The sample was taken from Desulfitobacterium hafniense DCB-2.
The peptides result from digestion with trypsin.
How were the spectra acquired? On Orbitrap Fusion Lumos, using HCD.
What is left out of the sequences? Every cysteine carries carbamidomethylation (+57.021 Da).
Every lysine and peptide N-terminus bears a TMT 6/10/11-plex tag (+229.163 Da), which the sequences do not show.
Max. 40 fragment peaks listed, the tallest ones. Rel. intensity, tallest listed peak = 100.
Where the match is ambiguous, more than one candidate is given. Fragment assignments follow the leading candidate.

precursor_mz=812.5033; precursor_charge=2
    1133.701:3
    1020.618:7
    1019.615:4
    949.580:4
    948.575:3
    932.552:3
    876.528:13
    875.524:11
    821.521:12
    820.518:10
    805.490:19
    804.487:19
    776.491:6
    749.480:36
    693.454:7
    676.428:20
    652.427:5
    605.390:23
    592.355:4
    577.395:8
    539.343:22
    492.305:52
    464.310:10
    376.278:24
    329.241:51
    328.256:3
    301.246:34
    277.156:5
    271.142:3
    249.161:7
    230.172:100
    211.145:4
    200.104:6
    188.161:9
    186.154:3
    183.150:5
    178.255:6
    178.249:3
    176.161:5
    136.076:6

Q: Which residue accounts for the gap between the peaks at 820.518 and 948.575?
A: Taking the difference yields 128.057, in agreement with glutamine (Q), residue mass 128.059.

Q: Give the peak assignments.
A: y1+ +K = 376.278; y2+ +Y = 539.343; y3+ +L = 652.427; y4+ +P = 749.480; y5+ +A = 820.518; y6+ +Q = 948.575; y7+ +A = 1019.615; b1+ +V = 329.241; b2+ +Y = 492.305; b3+ +I = 605.390; b4+ +A = 676.428; b5+ +Q = 804.487; b6+ +A = 875.524; a1+ = 301.246; a2+ = 464.310; a3+ = 577.395; a5+ = 776.491; internal PL-CO = 183.150; internal AQ = 200.104; internal PL = 211.145; internal YI-CO = 249.161; internal AQA = 271.142; internal YI = 277.156; imm. Y = 136.076; intact tag = 230.172; b5+ M+1 = 805.490

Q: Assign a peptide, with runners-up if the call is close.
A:
1. VYIAQAPLYK - almost certain, 99%

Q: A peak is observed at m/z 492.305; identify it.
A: The ion observed at m/z 492.305 is b2+. It represents the first 2 residues (VY), charge 1+.

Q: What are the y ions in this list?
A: y1, y2, y3, y4, y5, y6 and y7.

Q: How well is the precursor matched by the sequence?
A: Calculated m/z: 812.4974; error: +7.3 ppm.

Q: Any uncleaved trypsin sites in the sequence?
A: No missed cleavages.